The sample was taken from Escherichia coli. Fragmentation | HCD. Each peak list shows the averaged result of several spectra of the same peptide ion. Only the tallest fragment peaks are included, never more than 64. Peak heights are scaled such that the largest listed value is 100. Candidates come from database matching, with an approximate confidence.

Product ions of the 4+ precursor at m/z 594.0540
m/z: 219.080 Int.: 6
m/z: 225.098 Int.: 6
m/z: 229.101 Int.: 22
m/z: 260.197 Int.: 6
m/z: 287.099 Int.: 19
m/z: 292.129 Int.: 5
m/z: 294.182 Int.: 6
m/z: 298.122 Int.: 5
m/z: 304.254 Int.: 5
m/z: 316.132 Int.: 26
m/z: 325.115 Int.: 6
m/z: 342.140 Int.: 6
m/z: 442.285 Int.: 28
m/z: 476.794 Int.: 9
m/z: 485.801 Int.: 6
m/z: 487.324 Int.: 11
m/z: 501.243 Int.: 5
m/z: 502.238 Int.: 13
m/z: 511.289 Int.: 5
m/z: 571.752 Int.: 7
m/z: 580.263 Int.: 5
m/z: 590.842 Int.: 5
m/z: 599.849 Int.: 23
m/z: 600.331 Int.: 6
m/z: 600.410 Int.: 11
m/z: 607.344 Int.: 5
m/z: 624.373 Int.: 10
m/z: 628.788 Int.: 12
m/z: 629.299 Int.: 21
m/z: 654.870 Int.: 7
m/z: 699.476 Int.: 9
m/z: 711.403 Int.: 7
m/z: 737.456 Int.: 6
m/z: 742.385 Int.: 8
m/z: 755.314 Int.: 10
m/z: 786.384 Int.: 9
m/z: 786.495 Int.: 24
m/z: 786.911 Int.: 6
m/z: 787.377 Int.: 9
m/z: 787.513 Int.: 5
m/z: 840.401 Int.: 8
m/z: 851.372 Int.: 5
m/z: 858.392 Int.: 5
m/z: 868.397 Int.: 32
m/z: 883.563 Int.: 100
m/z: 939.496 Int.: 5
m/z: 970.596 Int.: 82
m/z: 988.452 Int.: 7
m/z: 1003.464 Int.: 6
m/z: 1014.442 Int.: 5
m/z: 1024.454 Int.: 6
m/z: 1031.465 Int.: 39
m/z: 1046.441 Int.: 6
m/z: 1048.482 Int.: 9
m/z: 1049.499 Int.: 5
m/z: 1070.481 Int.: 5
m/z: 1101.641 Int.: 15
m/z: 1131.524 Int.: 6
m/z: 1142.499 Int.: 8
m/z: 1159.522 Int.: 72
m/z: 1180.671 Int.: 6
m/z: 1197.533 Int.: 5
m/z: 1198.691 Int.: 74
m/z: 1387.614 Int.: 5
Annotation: [(225.098, "internal-SH"), (260.197, "y2"), (287.099, "b3"), (292.129, "internal-YQ"), (442.285, "y8++"), (476.794, "y9-H2O++"), (485.801, "y9++"), (487.324, "y4"), (501.243, "internal-SHLY"), (511.289, "internal-PSVLN"), (571.752, "b10-NH3++"), (580.263, "b10++"), (600.410, "y5"), (624.373, "internal-PSVLNL"), (628.788, "b11++"), (699.476, "y6"), (755.314, "b7"), (840.401, "a8"), (851.372, "b8-NH3"), (868.397, "b8"), (883.563, "y8"), (970.596, "y9"), (1003.464, "a9"), (1014.442, "b9-NH3"), (1031.465, "b9"), (1131.524, "a10"), (1142.499, "b10-NH3"), (1159.522, "b10")]
Proposed sequence: GNDMISHLYQPM[Oxidation]SPSVLNLIK
Match confidence: high
Alternative assignments: GNDMISHLYQP[Oxidation]MSPSVLNLIK (very low)
Localization is not certain.
Calculated monoisotopic mass: 2372.1868 Da | Order not shown by the fragments: G1-D3, M4-H7, P14-S15, N18-L19, I20-K21